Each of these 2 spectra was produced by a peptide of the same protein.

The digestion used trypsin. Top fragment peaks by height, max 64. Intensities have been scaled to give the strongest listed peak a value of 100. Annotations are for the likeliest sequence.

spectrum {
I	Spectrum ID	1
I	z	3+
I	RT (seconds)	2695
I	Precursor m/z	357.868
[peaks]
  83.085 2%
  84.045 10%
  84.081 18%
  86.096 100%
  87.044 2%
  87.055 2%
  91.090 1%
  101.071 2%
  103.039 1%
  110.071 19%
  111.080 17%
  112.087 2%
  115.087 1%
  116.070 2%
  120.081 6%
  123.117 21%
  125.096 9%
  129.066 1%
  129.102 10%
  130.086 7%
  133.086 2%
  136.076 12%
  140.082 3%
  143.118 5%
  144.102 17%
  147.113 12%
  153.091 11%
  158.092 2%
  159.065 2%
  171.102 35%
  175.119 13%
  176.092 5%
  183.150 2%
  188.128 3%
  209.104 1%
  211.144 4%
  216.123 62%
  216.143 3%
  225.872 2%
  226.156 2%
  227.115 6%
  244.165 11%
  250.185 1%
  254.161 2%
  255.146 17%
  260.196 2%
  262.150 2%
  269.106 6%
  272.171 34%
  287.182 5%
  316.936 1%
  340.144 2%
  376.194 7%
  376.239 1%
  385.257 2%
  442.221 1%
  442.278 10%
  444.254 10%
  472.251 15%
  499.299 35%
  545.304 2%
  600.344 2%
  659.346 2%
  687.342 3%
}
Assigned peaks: {"175.119": "y1 +R", "272.171": "y2 +P", "385.257": "y3 +L", "442.278": "y4 +G", "499.299": "y5 +G", "600.344": "y6 +T", "472.251": "b4", "687.342": "b7 +TGG", "158.092": "y1-17", "254.161": "y2-18", "255.146": "y2-17", "227.115": "b2-17", "216.143": "a2", "444.254": "a4", "659.346": "a7", "86.096": "immonium L/I", "112.087": "immonium R-17"}
First choice: SRDITGGLPR
Estimated confidence: 0.99
Other possibilities: -

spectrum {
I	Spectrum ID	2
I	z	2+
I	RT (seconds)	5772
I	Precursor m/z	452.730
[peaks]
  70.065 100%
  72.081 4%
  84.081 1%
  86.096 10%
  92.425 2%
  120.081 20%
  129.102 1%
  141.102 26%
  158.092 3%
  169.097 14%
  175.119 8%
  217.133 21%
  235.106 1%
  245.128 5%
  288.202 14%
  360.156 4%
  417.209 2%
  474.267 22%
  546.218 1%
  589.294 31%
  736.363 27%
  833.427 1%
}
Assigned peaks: {"175.119": "y1 +R", "288.202": "y2 +L", "474.267": "y4 +GE", "589.294": "y5 +D", "736.363": "y6 +F", "417.209": "y7(2+) +P", "169.097": "b2 +AP", "158.092": "y1-17", "141.102": "a2", "217.133": "int(PF-28)", "245.128": "int(PF)", "360.156": "int(PFD)", "546.218": "int(PFDGE)", "70.065": "immonium P", "86.096": "immonium L/I", "120.081": "immonium F"}
First choice: APFDGELR
Estimated confidence: 0.99
Other possibilities: -

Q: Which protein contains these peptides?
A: Bifunctional DNA-directed RNA polymerase subunit beta-beta' (rpoBC, O25806, Helicobacter pylori).